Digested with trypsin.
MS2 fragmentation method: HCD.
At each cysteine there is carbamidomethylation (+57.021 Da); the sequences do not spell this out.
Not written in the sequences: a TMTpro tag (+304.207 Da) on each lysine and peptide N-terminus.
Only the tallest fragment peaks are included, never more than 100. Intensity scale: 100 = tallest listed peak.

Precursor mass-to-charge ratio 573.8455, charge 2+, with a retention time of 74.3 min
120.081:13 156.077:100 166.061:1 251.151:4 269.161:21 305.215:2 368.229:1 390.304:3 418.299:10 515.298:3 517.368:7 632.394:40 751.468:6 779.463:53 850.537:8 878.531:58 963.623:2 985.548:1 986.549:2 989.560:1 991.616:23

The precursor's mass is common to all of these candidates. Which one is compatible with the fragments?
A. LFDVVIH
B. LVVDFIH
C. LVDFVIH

(C)

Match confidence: 99%
Marked peaks: 120.081 [imm(F)] | 156.077 [y1+] | 251.151 [y2-H2O+] | 269.161 [y2+] | 305.215 [intact tag] | 368.229 [y3+] | 390.304 [a1+] | 418.299 [b1+] | 515.298 [y4+] | 517.368 [b2+] | 632.394 [b3+] | 751.468 [a4+] | 779.463 [b4+] | 850.537 [a5+] | 878.531 [b5+] | 963.623 [a6+] | 991.616 [b6+]